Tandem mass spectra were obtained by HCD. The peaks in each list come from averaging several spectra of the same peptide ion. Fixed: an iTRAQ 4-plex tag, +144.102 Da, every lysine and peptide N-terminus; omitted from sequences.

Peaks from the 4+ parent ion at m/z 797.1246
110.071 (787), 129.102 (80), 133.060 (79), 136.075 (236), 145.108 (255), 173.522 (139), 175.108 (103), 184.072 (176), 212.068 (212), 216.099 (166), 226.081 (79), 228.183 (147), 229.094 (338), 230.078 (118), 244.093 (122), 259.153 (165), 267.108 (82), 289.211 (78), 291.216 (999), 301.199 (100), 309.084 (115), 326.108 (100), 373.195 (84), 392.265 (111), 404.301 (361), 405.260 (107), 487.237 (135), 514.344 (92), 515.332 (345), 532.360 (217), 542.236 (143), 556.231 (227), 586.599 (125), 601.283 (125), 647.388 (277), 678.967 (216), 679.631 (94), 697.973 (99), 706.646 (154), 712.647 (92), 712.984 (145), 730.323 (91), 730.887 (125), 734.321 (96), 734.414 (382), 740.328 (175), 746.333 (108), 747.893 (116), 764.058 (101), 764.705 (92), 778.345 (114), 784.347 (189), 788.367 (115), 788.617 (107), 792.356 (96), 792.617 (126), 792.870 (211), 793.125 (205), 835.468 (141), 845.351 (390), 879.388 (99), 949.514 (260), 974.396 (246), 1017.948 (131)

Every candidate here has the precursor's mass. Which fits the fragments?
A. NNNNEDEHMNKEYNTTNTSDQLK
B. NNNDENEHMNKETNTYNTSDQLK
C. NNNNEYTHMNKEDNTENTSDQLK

A fits best. Totals of matched b and y ions: 22 for A, 17 for B and 14 for C.

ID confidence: 99%
What each peak is:
| m/z | ion |
|---|---|
| 291.216 | y(1) |
| 404.301 | y(2) |
| 532.360 | y(3) |
| 647.388 | y(4) |
| 734.414 | y(5) |
| 835.468 | y(6) |
| 949.514 | y(7) |
| 259.153 | b(1) |
| 373.195 | b(2) |
| 487.237 | b(3) |
| 601.283 | b(4) |
| 730.323 | b(5) |
| 845.351 | b(6) |
| 974.396 | b(7) |
| 556.231 | b(8)²⁺ |
| 879.388 | b(12)²⁺ |
| 586.599 | b(12)³⁺ |
| 1017.948 | b(14)²⁺ |
| 678.967 | b(14)³⁺ |
| 712.647 | b(15)³⁺ |
| 746.333 | b(16)³⁺ |
| 784.347 | b(17)³⁺ |
| 514.344 | y(3)-H2O |
| 515.332 | y(3)-NH3 |
| 792.617 | p-H2O⁴⁺ |
| 792.870 | p-NH3⁴⁺ |
| 216.099 | int. NT |
| 226.081 | int. NE-H2O |
| 229.094 | int. NN |
| 244.093 | int. NE |
| 267.108 | int. EH |
| 110.071 | immonium H |
| 136.075 | immonium Y |
| 145.108 | intact tag |
| 712.984 | b(15)³⁺ M+1 |
| 793.125 | p-NH3⁴⁺ M+1 |